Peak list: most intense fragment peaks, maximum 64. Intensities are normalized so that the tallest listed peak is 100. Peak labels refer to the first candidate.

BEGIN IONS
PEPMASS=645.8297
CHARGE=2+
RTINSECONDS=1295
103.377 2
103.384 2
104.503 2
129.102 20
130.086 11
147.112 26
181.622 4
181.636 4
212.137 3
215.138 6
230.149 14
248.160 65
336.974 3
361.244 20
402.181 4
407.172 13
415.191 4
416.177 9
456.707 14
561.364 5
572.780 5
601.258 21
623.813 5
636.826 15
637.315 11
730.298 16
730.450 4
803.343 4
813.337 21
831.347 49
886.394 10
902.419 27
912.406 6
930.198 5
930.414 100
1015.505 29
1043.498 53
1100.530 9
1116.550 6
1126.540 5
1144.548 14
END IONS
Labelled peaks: y1 +K 147.112; y2 +T 248.160; y3 +I 361.244; y5 +TV 561.364; b3 +REE 415.191; b5 +AD 601.258; b6 +E 730.298; b7 +T 831.347; b7++ 416.177; b8 +V 930.414; b9 +I 1043.498; b10 +T 1144.548; b10++ 572.780; y1-H2O 129.102; y1-NH3 130.086; y2-H2O 230.149; b7-H2O 813.337; b7-H2O++ 407.172; b8-H2O 912.406; b8-H2O++ 456.707; b10-H2O 1126.540; a8 902.419; a9 1015.505; a10 1116.550; parent-H2O++ 636.826; parent-NH3++ 637.315; internal IT 215.138
Likeliest peptide: REEADETVITK (very high)
Monoisotopic mass: 1289.6463 Da; Bonds covered: 7 of 10

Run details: The sample analysed here came from Arabidopsis thaliana. Proteolytic enzyme: trypsin. Which instrument and fragmentation? Orbitrap Fusion and HCD.